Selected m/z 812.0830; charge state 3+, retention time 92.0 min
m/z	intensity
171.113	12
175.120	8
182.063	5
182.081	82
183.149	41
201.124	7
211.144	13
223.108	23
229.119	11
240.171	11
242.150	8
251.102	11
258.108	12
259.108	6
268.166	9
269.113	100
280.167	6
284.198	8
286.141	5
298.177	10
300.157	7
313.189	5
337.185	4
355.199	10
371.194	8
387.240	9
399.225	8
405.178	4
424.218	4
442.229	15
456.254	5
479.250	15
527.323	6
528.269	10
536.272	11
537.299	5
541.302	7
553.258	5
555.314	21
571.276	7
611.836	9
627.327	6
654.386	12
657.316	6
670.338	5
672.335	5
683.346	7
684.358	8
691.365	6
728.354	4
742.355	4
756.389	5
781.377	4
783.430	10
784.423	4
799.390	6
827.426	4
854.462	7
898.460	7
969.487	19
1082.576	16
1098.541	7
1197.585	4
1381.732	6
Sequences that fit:
1. GLIDGVVEADLVEALQEFGPISY (prob. 99%)
Elemental formula: C111H172N24O37; Calculated monoisotopic mass: 2433.2315 Da; Error: -1.8 ppm; Explained intensity: 73%; Bonds covered: 15 of 22; Protein: Heteroous nuclear ribonucleoprotein L (HNRNPL, A0AAA9T365); Residues: 107-129; Measured neutral mass: 2433.227 Da; Termini: one end was not made by the enzyme; Residues the ladder does not order: G1-L2, G5-V6, V12-A14, L15-E17, P20-I21
Interpreted peaks:
* 182.081 = y1
* 269.113 = y2
* 479.250 = y4
* 536.272 = y5
* 683.346 = y6
* 171.113 = b2
* 284.198 = b3
* 399.225 = b4
* 555.314 = b6
* 654.386 = b7
* 783.430 = b8
* 854.462 = b9
* 969.487 = b10
* 1082.576 = b11
* 1381.732 = b14
* 251.102 = y2-H2O
* 537.299 = b6-H2O
* 527.323 = a6
* 183.149 = int. PI-CO
* 201.124 = int. IS
* 211.144 = int. PI
* 229.119 = int. ID
* 242.150 = int. LQ
* 258.108 = int. QE
* 268.166 = int. GPI
* 280.167 = int. PIS-H2O
* 286.141 = int. IDG
* 298.177 = int. PIS
* 300.157 = int. VEA
* 313.189 = int. ALQ
* 355.199 = int. GPIS
* 371.194 = int. LQE
* 405.178 = int. QEF
* 442.229 = int. EALQ

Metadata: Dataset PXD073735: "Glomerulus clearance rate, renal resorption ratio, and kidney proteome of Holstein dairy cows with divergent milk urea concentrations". Organism: Bos taurus. Sample details: strain: German Holstein; material: kidney cortex and medulla; medium: total mixed ration, 15% crude protein. Digestion of the proteins employed trypsin. The instrument was Q Exactive HF.